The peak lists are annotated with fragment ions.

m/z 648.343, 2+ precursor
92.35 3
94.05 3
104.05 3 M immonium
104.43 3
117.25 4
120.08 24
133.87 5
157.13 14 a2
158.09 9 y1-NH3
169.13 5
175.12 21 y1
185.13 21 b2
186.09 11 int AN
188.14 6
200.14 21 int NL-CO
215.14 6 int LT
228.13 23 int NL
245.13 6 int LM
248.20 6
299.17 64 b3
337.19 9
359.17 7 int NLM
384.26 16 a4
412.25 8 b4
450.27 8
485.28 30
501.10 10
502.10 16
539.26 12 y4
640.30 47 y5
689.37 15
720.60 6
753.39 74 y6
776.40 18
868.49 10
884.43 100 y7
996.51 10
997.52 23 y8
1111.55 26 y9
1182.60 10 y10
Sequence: LANLMLTNYSR - near certain
Modifications: none | Chemical formula: C56H94N16O17S | Calculated monoisotopic mass: 1294.6704 Da | Explained intensity: 73% | Backbone bonds with an ion: 8 of 10 | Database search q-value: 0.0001 | Order taken from the database: N8-S10

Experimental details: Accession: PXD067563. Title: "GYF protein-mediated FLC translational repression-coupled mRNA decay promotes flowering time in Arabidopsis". Species: Arabidopsis thaliana. Protease used: trypsin. Fragment spectra were generated by HCD and measured on Orbitrap Eclipse.